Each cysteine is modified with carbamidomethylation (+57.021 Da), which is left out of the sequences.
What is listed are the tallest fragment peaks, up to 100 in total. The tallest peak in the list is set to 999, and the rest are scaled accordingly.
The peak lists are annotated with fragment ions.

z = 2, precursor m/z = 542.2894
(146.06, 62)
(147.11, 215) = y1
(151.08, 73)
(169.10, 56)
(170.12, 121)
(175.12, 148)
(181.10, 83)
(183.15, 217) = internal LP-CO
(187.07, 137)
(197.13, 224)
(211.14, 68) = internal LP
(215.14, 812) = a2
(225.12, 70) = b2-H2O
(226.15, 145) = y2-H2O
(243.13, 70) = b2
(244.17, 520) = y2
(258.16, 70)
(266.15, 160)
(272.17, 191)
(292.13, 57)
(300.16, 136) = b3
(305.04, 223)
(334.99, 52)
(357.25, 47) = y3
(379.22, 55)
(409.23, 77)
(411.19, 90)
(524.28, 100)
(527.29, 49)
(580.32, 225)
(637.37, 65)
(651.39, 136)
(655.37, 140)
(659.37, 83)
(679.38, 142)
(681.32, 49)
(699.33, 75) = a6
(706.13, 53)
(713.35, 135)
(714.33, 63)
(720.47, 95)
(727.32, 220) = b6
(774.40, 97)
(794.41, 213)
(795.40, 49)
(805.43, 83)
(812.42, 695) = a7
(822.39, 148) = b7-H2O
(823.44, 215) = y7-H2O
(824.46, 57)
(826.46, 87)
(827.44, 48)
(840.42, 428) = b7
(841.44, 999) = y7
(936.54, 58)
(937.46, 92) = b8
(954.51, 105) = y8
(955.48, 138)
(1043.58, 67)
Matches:
1. EIGELYLPK plus a sodium ion in place of a proton (+21.982 Da), site not determined: 0.90
From protein: Alpha-1-antichymotrypsin (SERPINA3, P01011) | Taxon: Homo sapiens

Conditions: Species in the dataset: Homo sapiens and Mus musculus. Sample details: clinical group: no history of neurological disease; material: cerebrospinal fluid. The proteins had been digested by trypsin. Measured on Q Exactive (HCD).